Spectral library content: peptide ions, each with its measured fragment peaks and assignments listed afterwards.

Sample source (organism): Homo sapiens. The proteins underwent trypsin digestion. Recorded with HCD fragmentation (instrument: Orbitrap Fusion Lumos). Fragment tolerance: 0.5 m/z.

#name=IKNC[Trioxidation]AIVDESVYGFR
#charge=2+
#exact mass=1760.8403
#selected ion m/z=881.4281
Mass Relative Annotation
175.1 1471 y(1)+
242.2 1082 b(2)+
251.2 623
356.3 964 b(3)+
379.2 1742 y(3)+
383.2 744
399.3 2637
400.3 793
411.2 630
425.2 659
465.2 1226
479.2 729 a(4)+
496.3 3000
497.3 883
507.3 751 b(4)+
533.2 650
542.2 1842 y(4)+
543.3 825 y(4)+ iso1
550.3 2483 a(5)+
551.4 872
561.3 846 b(5)-NH3+ or b(10)++
578.3 4175 b(5)+
579.3 1346 b(5)+ iso1
691.3 1153 b(6)+
728.4 1851 y(6)+
729.3 1401
777.5 723
857.5 2388 y(7)+
858.4 1635 y(7)+ iso1
972.5 5889 y(8)+
973.5 3867 y(8)+ iso1
974.5 998
1071.6 10000 y(9)+
1072.6 7256 y(9)+ iso1
1073.5 2137
1184.7 5942 y(10)+
1185.6 5796
1186.6 1785
1255.7 1450 y(11)+
1256.7 1575
Probability correct: 90%